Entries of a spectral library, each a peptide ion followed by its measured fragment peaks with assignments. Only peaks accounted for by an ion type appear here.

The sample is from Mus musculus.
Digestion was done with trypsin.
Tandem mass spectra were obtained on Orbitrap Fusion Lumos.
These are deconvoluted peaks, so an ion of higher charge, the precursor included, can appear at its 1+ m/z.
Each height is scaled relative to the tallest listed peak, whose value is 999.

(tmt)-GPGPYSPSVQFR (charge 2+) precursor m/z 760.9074
(120.0811 13) "Imm-F"
(158.0926 32) "y1-NH3"
(175.1191 63) "y1"
(230.1705 165) "whole tag"
(259.1972 39) "a1"
(287.1922 119) "b1"
(305.1620 28) "y2-NH3"
(348.1561 11) "int PYS"
(384.2452 13) "b2"
(412.2198 19) "int PSVQ"
(413.2722 26) "a3"
(441.2671 75) "b3"
(450.2475 17) "y3"
(549.3169 13) "y4"
(673.3892 49) "a5"
(701.3839 87) "b5"
(716.3732 24) "y6-NH3"
(733.4009 115) "y6"
(751.9070 12) "precursor-H2O(2+)"
(770.4052 34) "b6-H2O"
(788.4158 148) "b6"
(820.4341 61) "y7"
(944.5059 24) "a8"
(954.4905 26) "b8-H2O"
(972.5015 99) "b8"
(983.4959 26) "y8"
(1043.5736 36) "a9"
(1053.5612 13) "b9-H2O"
(1071.5703 65) "b9"
(1080.5500 97) "y9"
(1137.5710 73) "y10"
(1199.6282 41) "b10"
(1217.6002 11) "y11-NH3"
(1234.6239 234) "y11"
(1520.8099 999) "precursor"
ID confidence: 99%

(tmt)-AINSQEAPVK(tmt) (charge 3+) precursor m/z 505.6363
(101.0713 13) "Imm-Q"
(102.0552 37) "Imm-E"
(169.1341 55) "int PV-CO"
(197.1290 14) "int PV"
(216.0984 30) "int SQ"
(230.1710 98) "whole tag"
(240.0990 11) "int QE-H2O"
(258.1095 15) "int QE"
(273.2135 22) "a1"
(301.2084 77) "b1"
(376.2773 407) "y1"
(386.2984 12) "a2"
(414.2928 178) "b2"
(475.3457 220) "y2"
(528.3361 395) "b3"
(572.3987 999) "y3"
(587.3734 31) "a4"
(597.3579 182) "b4-H2O"
(615.3683 256) "b4"
(643.4362 127) "y4"
(715.4322 49) "a5"
(725.4162 26) "b5-H2O"
(726.4008 15) "b5-NH3"
(743.4272 260) "b5"
(772.4783 40) "y5"
(844.4746 40) "a6"
(854.4597 20) "b6-H2O"
(855.4446 23) "b6-NH3"
(872.4702 247) "b6"
(915.5159 15) "a7"
(943.5074 78) "b7"
ID confidence: 99%

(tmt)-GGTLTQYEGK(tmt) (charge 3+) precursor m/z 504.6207
(101.0711 66) "Imm-Q"
(102.0553 12) "Imm-E"
(136.0760 380) "Imm-Y"
(212.1034 35) "int TQ-H2O"
(217.1527 23) "y2(2+)"
(230.1140 40) "int TQ"
(230.1707 119) "whole tag"
(265.1189 59) "int YE-CO"
(275.1031 12) "int YE-H2O"
(287.1923 14) "b1"
(293.1140 32) "int YE"
(344.2139 37) "b2"
(376.2769 140) "y1"
(417.2671 85) "a3"
(427.2513 48) "b3-H2O"
(433.2984 999) "y2"
(445.2620 651) "b3"
(530.3514 164) "a4"
(540.3358 23) "b4-H2O"
(544.3307 183) "y3-H2O"
(558.3464 635) "b4"
(562.3413 685) "y3"
(631.3983 74) "a5"
(641.3839 522) "b5-H2O"
(659.3945 341) "b5"
(725.4052 562) "y4"
(759.4581 111) "a6"
(769.4420 92) "b6-H2O"
(787.4531 541) "b6"
(835.4534 52) "y5-H2O"
(836.4375 114) "y5-NH3"
(853.4624 27) "y5"
(950.5173 20) "b7"
ID confidence: 99%

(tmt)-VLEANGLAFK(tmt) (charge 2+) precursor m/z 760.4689
(120.0811 12) "Imm-F"
(230.1707 178) "whole tag"
(301.2443 53) "a1"
(329.2397 69) "b1"
(376.2773 81) "y1"
(442.3243 45) "b2"
(523.3456 22) "y2"
(571.3663 55) "b3"
(594.3824 28) "y3"
(642.4030 22) "b4"
(751.9551 53) "precursor-NH3(2+)"
(756.4470 17) "b5"
(764.4880 31) "y5"
(813.4696 20) "b6"
(878.5333 25) "y6"
(926.5529 30) "b7"
(949.5694 60) "y7"
(997.5950 29) "b8"
(1078.6097 44) "y8"
(1191.6978 62) "y9"
(1519.9316 999) "precursor"
ID confidence: 99%

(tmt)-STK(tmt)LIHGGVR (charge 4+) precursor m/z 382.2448
(110.0715 789) "Imm-H"
(158.0926 102) "y1-NH3"
(175.1193 288) "y1"
(195.0879 77) "int HG"
(230.1707 492) "whole tag"
(263.1490 124) "y5(2+)"
(317.2028 28) "b1"
(331.2091 54) "y3"
(371.2044 77) "y4-NH3"
(388.2314 642) "y4"
(418.2507 52) "b2"
(508.2657 41) "y5-NH3"
(525.2911 320) "y5"
(638.3762 42) "y6"
(747.5154 426) "a3"
(775.5107 999) "b3"
(860.6000 780) "a4"
(888.5951 747) "b4"
(973.6839 253) "a5"
(1001.6786 163) "b5"
ID confidence: 99%

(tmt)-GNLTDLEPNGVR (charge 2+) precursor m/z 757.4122
(158.0926 20) "y1-NH3"
(175.1191 67) "y1"
(212.1034 22) "int PN"
(230.1703 61) "whole tag"
(259.1970 16) "a1"
(269.1246 28) "int PNG"
(287.1923 21) "b1"
(368.1946 11) "int PNGV"
(373.2410 12) "a2"
(401.2357 56) "b2"
(428.2260 15) "y4-NH3"
(486.3240 36) "a3"
(514.3195 36) "b3"
(525.2785 66) "y5-NH3"
(542.3057 232) "y5"
(615.3661 12) "b4"
(730.3952 330) "b5"
(748.9069 38) "precursor-NH3(2+)"
(749.4023 43) "precursor-NH3(2+) M+1"
(784.4330 238) "y7"
(815.4832 11) "a6"
(843.4796 86) "b6"
(944.5264 56) "a7"
(972.5223 130) "b7"
(973.5251 157) "b7 M+1"
(1000.5068 55) "y9"
(1183.6189 20) "b9"
(1513.8217 999) "precursor"
ID confidence: 99%